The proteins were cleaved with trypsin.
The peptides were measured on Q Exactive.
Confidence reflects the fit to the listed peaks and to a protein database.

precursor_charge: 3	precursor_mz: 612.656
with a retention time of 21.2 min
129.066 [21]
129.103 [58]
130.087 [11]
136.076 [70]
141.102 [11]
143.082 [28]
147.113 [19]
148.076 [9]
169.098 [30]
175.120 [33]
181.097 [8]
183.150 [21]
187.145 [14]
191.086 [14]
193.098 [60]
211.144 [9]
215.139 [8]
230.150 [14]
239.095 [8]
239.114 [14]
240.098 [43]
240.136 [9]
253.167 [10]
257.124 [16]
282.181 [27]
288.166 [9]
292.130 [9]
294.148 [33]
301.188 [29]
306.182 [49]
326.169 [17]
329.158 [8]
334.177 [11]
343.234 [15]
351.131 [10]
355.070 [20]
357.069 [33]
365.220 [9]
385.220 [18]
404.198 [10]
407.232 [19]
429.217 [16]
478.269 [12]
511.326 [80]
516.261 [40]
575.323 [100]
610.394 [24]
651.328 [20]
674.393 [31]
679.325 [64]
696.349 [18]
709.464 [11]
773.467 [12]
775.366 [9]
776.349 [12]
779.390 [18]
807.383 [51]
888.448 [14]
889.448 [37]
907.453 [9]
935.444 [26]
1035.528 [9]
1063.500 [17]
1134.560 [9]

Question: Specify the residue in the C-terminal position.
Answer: Lysine (K).

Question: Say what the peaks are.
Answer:
575.32: y5
511.33: y5-64
136.08: immonium Y
679.33: b5
129.10: y1-18
807.38: b6
516.26: b4
294.15: y2
674.39: y6
282.18: internal PAL
935.44: b7
610.39: y6-64
651.33: a5
407.23: y3
147.11: y1
385.22: b3
779.39: a6
1063.50: b8
429.22: internal PALM(+15.99)
343.23: y3-64
230.15: y2-64
478.27: y4
773.47: y7
130.09: y1-17
709.46: y7-64
253.17: b2-17
404.20: b6(2+)
907.45: a7
288.17: y5(2+)

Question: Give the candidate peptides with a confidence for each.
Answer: LRDMYQQQVVPALM(+15.99)K
Estimated probability: 99%

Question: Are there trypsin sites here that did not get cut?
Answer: Yes; the enzyme missed 1, after R2.

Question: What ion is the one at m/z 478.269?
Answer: At m/z 478.269 the ion is y4, which denotes the last 4 residues (ALMK), charge 1+.

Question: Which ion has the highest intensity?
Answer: The ion y5 gives the peak at m/z 575.323; it corresponds to the last 5 residues (PALMK), charge 1+.